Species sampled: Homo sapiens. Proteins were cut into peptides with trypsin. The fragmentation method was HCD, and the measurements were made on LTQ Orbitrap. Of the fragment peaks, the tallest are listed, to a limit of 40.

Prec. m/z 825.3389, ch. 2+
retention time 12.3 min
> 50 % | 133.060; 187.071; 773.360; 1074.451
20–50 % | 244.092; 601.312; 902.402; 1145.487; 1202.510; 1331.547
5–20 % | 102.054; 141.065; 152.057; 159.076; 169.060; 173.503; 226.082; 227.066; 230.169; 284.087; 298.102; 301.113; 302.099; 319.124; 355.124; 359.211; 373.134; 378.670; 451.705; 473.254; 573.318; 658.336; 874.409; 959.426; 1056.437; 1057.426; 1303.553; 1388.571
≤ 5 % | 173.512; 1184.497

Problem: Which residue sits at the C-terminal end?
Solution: That is asparagine (N).

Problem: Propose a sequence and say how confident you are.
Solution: [+229.1629]-ENQGDEGDAGEGEN [high, 99%]

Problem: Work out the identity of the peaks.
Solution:
Imm-E	102.054
y1	133.060
internal EG-CO	159.076
internal EG-H2O	169.060
internal EG	187.071
cleaved tag	230.169
y2-H2O	244.092
y3-H2O	301.113
y3-NH3	302.099
y3	319.124
b1	359.211
internal EGDA	373.134
b2	473.254
a3	573.318
b3	601.312
b4	658.336
b5	773.360
a6	874.409
b6	902.402
b7	959.426
b8-H2O	1056.437
b8-NH3	1057.426
b8	1074.451
b9	1145.487
b10-H2O	1184.497
b10	1202.510
a11	1303.553
b11	1331.547
b12	1388.571

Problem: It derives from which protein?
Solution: 14-3-3 protein beta/alpha (YWHAB, P31946), residues 233 to 246.

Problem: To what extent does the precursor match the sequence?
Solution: We calculate m/z 825.3399, so the error is -1.2 ppm.